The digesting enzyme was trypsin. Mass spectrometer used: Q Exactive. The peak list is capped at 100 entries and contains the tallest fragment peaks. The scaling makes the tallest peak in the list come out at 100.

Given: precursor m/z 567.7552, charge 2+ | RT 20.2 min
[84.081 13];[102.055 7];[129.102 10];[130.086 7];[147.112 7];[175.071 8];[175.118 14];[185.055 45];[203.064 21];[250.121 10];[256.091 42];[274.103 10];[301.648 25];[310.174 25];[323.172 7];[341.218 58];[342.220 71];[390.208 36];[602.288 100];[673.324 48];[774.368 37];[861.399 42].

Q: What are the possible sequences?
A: {"DSASTAPDSQR": "almost certain, 99%"}

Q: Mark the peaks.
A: {"175.071": "a_2", "175.118": "y_1", "185.055": "b_2-H2O", "203.064": "b_2", "256.091": "b_3-H2O", "274.103": "b_3", "301.648": "y_5²⁺", "390.208": "y_3", "602.288": "y_5", "673.324": "y_6", "774.368": "y_7", "861.399": "y_8"}